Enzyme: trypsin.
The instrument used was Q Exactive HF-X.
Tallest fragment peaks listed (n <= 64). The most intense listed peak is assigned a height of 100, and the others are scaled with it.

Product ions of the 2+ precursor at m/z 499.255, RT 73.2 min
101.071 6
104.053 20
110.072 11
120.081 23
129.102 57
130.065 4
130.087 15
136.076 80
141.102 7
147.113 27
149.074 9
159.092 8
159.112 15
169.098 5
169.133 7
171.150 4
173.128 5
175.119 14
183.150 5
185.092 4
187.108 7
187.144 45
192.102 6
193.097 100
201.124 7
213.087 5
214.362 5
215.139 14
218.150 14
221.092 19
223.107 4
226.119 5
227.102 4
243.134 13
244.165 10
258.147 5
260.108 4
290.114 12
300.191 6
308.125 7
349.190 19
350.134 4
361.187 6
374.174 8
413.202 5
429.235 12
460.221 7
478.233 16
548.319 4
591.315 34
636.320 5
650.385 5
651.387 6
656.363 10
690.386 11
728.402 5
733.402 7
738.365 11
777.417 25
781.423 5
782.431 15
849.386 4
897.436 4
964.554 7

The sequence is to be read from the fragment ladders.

The precursor sits at m/z 499.255 with charge 2+, so the neutral mass is 996.495 Da.

y ladder as read from the C-terminus, with water plus a proton (19.018) as the base:
y1 147.113: +128.095 = K
y2 218.150: +71.037 = A
y3 349.190: +131.040 = M
y4 478.233: +129.043 = E
y5 591.315: +113.082 = L/I
y6 690.386: +99.071 = V
y7 777.417: +87.031 = S
The last y ion falls 220.09 short of MH+, which corresponds to a gap consistent with G + Y

b ladder as read from the N-terminus, with a proton (1.007) as the base:
b2 221.092: +220.085 = a gap consistent with G + Y
b3 308.125: +87.033 = S

These steps get as far as <220.085>SVLEMAK, leaving the gaps open. L is written for L/I.

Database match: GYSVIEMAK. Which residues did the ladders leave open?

220.085: GY, 220.085 by calculation
The whole peptide comes to 996.495 Da, against 996.495 measured.

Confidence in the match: very strong
Fragment annotation:
104.053 imm. M
129.102 y_1-H2O
130.087 y_1-NH3
136.076 imm. Y
147.113 y_1
159.112 internal SV-CO
169.098 internal SV-H2O
187.108 internal SV
193.097 a_2
201.124 y_2-NH3
215.139 internal IE-CO
218.150 y_2
221.092 b_2
243.134 internal IE
290.114 b_3-H2O
300.191 internal SVI
308.125 b_3
349.190 y_3
374.174 internal IEM
429.235 internal SVIE
460.221 y_4-H2O
478.233 y_4
591.315 y_5
690.386 y_6
777.417 y_7